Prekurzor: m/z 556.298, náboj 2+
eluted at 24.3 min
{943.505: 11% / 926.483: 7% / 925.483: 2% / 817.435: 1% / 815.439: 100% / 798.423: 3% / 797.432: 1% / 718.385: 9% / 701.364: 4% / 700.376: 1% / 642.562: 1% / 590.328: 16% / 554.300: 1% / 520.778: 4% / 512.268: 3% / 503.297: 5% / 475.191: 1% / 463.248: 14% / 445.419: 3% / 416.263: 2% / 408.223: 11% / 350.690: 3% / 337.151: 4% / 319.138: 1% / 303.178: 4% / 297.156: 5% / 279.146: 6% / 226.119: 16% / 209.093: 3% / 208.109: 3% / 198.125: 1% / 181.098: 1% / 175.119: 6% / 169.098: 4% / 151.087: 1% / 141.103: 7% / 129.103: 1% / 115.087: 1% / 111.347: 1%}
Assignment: APQPQSSLQR - 99%
Molecular formula: C46H78N16O16
Calculated monoisotopic mass: 1110.5782 Da
Matched intensity: 88%
Protein: Transcriptional repressor p66-beta (GATAD2B, Q8WXI9)
Location: 511-520
Organism: Homo sapiens
Order not shown by the fragments: none
Assignments: {"y1": 175.119, "y2": 303.178, "y3": 416.263, "y4": 503.297, "y5": 590.328, "y6": 718.385, "y7": 815.439, "y7^2": 408.223, "y8": 943.505, "y9^2": 520.778, "b2": 169.098, "b3": 297.156, "y6-H2O": 700.376, "y6-NH3": 701.364, "y6-H2O^2": 350.690, "y7-H2O": 797.432, "y8-H2O": 925.483, "y8-H2O^2": 463.248, "y9-NH3^2": 512.268, "b2-H2O": 151.087, "b3-H2O": 279.146, "a2": 141.103, "int PQ-CO": 198.125, "int PQ": 226.119}

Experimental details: The material is from Homo sapiens. Fragmentation = HCD.